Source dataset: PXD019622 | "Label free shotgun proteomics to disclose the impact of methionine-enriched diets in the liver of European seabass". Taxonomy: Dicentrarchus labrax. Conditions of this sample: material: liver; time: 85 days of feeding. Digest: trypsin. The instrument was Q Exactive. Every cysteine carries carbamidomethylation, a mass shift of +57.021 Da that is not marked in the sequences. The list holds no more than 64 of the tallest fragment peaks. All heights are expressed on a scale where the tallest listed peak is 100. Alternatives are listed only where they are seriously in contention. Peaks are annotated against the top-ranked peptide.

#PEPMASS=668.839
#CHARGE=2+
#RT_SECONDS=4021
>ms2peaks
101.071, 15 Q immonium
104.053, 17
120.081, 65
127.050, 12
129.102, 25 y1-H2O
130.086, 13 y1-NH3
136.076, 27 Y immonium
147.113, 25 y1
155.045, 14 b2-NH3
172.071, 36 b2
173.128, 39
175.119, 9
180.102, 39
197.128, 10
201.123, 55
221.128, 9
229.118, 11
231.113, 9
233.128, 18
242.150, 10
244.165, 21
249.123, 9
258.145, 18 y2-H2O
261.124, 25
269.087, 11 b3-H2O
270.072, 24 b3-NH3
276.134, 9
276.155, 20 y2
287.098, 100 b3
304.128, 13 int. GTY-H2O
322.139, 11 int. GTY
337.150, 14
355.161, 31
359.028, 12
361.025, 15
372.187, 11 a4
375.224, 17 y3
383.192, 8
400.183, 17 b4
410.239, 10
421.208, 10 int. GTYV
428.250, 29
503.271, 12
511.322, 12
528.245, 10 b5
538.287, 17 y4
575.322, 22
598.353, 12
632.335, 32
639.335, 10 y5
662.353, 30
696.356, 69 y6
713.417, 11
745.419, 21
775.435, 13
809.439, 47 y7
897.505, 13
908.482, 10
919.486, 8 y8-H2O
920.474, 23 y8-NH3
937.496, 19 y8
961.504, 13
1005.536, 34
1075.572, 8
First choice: GNDLQIGTYVEK (prob. 0.99)
Modifications: none; Chemical formula: C58H93N15O21; Cleavages seen: 10 of 11; Neutral mass: 1335.663 Da